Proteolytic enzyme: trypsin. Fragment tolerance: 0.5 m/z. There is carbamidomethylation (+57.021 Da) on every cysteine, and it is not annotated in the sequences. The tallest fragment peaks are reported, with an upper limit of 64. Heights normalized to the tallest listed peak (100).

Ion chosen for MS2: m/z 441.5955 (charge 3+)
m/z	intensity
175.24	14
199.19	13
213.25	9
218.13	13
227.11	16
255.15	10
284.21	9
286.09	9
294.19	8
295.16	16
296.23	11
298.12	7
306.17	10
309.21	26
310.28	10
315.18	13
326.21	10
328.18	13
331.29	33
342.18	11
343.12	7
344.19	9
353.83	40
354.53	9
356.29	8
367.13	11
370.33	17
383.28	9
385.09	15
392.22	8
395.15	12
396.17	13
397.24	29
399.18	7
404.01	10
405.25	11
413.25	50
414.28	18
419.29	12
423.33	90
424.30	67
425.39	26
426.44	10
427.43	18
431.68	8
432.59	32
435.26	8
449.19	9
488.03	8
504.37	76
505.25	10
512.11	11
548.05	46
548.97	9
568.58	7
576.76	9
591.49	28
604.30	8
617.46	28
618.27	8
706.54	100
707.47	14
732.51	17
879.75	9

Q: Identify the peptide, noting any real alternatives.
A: VALYGIDFLIAK - confident, 99%

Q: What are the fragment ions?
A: y2 218.13, y3 331.29, y5 591.49, y6 706.54, y6(2+) 353.83, b3 284.21, b5 504.37, b6 617.46, b6(2+) 309.21, b7 732.51, b9-H2O(2+) 488.03, b5 13C 505.25, b6 13C 618.27, y6 13C 707.47